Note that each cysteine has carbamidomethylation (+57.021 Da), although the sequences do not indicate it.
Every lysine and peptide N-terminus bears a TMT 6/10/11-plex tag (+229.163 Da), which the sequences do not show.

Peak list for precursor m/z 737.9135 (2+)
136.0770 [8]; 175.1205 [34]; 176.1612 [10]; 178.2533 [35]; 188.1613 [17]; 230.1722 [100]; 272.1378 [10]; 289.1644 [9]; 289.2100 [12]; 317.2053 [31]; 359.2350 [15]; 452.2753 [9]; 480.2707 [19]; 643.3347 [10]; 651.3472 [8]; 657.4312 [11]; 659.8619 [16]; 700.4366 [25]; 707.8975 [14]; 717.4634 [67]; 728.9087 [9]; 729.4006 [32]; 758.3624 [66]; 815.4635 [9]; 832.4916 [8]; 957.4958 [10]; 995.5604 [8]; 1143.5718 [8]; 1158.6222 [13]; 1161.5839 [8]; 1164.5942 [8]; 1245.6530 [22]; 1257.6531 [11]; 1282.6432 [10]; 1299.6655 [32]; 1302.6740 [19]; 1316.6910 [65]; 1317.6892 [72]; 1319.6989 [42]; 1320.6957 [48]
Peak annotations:
  136.0770 imm Y
  175.1205 y1
  230.1722 tag ion
  272.1378 y2-17
  289.1644 y2
  289.2100 a1
  317.2053 b1
  359.2350 y4(2+)
  452.2753 a2
  480.2707 b2
  643.3347 b3
  700.4366 y4-17
  717.4634 y4
  728.9087 p-18(2+)
  729.4006 p-17(2+)
  758.3624 b4
  815.4635 y5-17
  832.4916 y5
  995.5604 y6
  1158.6222 y7
Possible sequences: {"SYYDKANR": 0.99}
Modifications: only the fixed ones
Elemental formula: C60[13C]8H105N15[15N]2O19
Calculated monoisotopic mass: 1473.7982 Da
Precursor mass error: +9.7 ppm
Explained intensity: 51%
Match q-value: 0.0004
Source protein: Small ribosomal subunit protein uS4 (rpsD, B8G1Z3)
Location: 77-84
Species: Desulfitobacterium hafniense
Order not shown by the fragments: K5-A6

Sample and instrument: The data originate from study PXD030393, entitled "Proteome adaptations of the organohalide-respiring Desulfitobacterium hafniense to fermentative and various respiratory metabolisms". The origin of the sample is Desulfitobacterium hafniense DCB-2. Sample conditions: strain: DCB-2; material: cells; extract: OFF-Gel peptide fraction; fraction: 12. Protease: trypsin. Instrument = Orbitrap Fusion Lumos; fragmentation = HCD.